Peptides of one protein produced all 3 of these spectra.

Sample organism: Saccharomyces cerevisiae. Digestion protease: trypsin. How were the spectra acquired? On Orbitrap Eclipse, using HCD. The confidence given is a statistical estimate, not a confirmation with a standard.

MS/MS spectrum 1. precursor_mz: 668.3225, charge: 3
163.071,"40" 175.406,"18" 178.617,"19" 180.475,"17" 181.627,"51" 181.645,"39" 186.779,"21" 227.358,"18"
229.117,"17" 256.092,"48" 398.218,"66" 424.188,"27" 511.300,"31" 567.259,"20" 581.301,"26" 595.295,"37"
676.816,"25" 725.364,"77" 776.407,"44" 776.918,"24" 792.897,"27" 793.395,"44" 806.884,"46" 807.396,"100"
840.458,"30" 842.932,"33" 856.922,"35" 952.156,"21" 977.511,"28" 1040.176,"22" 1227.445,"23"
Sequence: FLHITDIHPDPYYVEGS
Conf.: secure
Alternatives: -
Annotation: 725.364 (b12++) | 398.218 (b3+) | 806.884 (b13++) | 163.071 (y2+) | 595.295 (b10++) | 511.300 (b4+) | 840.458 (b7+) | 977.511 (b8+)

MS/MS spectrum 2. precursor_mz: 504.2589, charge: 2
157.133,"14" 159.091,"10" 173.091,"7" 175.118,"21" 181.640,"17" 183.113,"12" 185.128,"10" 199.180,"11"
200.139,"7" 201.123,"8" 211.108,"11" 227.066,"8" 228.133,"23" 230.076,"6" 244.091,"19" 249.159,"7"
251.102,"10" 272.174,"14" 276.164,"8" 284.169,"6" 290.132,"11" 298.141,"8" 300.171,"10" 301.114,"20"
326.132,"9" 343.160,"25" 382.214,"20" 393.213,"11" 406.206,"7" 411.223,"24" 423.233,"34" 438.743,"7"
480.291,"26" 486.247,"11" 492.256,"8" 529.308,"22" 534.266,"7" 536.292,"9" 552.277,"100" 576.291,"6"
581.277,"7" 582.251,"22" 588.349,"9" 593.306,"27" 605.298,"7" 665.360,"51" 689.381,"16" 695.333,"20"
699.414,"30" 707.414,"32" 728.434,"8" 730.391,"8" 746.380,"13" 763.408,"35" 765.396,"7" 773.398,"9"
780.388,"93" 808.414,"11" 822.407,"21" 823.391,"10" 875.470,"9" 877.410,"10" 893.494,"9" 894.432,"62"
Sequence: LNDIEFTR
Conf.: secure
Alternatives: -
Annotation: 552.277 (y4+) | 780.388 (y6+) | 894.432 (y7+) | 665.360 (y5+) | 423.233 (y3+) | 343.160 (b3+) | 228.133 (b2+) | 175.118 (y1+) | 211.108 (b2-NH3+) | 877.410 (y7-NH3+) | 326.132 (b3-NH3+) | 276.164 (y2+) | 534.266 (y4-H2O+) | 200.139 (a2+) | 406.206 (y3-NH3+) | 230.076 (internal ND)

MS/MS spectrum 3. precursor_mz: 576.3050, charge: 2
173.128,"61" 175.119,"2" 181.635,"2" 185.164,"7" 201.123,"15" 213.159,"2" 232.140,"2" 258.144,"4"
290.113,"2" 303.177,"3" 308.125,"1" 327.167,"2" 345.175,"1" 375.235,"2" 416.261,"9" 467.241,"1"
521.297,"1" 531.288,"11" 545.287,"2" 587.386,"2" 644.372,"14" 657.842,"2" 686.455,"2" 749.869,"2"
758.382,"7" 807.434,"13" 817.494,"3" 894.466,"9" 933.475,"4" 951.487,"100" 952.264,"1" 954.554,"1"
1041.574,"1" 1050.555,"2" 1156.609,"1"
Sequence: TVGSYLDLAGR
Conf.: secure
Alternatives: -
Annotation: 951.487 (y9+) | 173.128 (a2+) | 201.123 (b2+) | 644.372 (y6+) | 807.434 (y7+) | 531.288 (y5+) | 416.261 (y4+) | 894.466 (y8+) | 933.475 (y9-H2O+) | 258.144 (b3+) | 303.177 (y3+) | 290.113 (internal GSY-H2O) | 1050.555 (y10+) | 327.167 (b4-H2O+) | 175.119 (y1+) | 232.140 (y2+) | 467.241 (y9-H2O++) | 345.175 (b4+) | 308.125 (internal GSY)

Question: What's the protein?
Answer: Endopolyphosphatase (PPN1, Q04119).

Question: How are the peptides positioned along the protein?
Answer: LNDIEFTR (64-71), FLHITDIHPDPYYVEGS (97-113), TVGSYLDLAGR (640-650).

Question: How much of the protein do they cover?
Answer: 36 of 674 residues covered (5%).